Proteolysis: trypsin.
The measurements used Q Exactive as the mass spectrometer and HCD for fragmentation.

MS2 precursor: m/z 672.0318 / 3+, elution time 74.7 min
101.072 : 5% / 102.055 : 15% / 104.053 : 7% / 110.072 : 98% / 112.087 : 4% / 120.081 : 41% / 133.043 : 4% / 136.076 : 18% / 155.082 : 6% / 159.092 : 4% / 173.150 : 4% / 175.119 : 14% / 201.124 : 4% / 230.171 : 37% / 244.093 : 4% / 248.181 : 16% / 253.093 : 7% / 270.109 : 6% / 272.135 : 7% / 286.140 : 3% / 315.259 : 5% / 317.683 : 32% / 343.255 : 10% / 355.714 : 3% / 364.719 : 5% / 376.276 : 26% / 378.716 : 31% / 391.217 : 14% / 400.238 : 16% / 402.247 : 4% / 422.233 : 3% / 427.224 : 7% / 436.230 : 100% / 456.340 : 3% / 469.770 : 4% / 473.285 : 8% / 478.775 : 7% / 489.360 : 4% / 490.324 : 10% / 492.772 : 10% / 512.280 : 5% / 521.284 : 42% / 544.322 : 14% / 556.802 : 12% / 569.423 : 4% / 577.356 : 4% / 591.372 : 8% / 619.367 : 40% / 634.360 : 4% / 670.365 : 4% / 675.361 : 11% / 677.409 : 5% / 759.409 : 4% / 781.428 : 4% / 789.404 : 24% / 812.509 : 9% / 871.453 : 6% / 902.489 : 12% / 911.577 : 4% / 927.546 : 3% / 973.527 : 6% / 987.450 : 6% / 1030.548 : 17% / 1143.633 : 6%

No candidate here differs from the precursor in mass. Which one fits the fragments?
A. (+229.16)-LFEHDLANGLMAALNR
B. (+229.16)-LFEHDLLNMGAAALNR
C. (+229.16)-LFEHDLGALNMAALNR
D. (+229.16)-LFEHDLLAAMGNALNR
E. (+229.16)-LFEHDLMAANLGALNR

C. The b and y ion matches total 15 for A, 13 for B, 20 for C, 12 for D and 12 for E.

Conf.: near certain
Ion assignments:
m/z 102.055: Imm-E
m/z 104.053: Imm-M
m/z 110.072: Imm-H
m/z 112.087: Imm-R-NH3
m/z 120.081: Imm-F
m/z 175.119: y1
m/z 230.171: tag ion
m/z 253.093: internal-HD
m/z 272.135: y2-NH3
m/z 286.140: internal-DLG
m/z 315.259: a1
m/z 343.255: b1
m/z 378.716: b4²⁺
m/z 402.247: y3
m/z 427.224: b5-H2O²⁺
m/z 436.230: b5²⁺
m/z 473.285: y4
m/z 490.324: b2
m/z 492.772: b6²⁺
m/z 512.280: b7-H2O²⁺
m/z 521.284: b7²⁺
m/z 544.322: y5
m/z 556.802: b8²⁺
m/z 591.372: a3
m/z 619.367: b3
m/z 670.365: b10²⁺
m/z 675.361: y6
m/z 789.404: y7
m/z 871.453: b5
m/z 902.489: y8
m/z 973.527: y9
m/z 1030.548: y10
m/z 1143.633: y11